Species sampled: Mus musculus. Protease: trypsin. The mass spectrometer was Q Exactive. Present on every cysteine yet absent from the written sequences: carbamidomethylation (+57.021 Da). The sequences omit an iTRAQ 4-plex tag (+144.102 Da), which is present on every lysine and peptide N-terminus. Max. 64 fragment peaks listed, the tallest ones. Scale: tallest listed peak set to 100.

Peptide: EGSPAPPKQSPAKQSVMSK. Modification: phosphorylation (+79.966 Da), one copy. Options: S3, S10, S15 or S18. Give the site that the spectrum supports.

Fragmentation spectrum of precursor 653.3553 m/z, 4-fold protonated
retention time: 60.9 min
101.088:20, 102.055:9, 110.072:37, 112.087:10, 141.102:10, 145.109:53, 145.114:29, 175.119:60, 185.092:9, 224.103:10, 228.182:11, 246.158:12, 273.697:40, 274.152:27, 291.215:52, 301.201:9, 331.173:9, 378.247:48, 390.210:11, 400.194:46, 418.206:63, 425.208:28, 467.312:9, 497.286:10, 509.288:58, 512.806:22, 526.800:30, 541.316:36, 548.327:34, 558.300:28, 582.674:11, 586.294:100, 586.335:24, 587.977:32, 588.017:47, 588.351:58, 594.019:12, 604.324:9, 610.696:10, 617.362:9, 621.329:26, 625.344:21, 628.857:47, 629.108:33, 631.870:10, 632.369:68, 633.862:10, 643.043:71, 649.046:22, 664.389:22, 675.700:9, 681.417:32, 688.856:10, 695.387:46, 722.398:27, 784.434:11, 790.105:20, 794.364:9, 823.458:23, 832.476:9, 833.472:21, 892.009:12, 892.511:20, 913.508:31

Take y7++ at 548.327, y9++ at 632.369 and y5 at 695.387: this evidence fits S10 and not S15. b3 at 418.206, b8++ at 526.800 and b5 at 586.294 can be explained by S10 but not by S3. The ions y2 at 378.247, y3 at 509.288 and y9++ at 632.369 fit S10 and not S18. With the modification at S10, the peptide reads EGSPAPPKQS(ph)PAKQSVMSK.

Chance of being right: 90%
Ions assigned:
ion	m/z
imm. E	102.055
whole tag	145.109
internal SP	185.092
a1	246.158
b1	274.152
y1	291.215
b2	331.173
y2	378.247
a3	390.210
b3-H2O	400.194
b3	418.206
internal PPK	467.312
y3	509.288
b8++	526.800
y7++	548.327
a5	558.300
b5	586.294
b10-H3PO4++	625.344
parent-H3PO4++++	628.857
parent-H3PO4++++ iso1	629.108
y9++	632.369
y14+++	675.700
y5	695.387
y6	823.458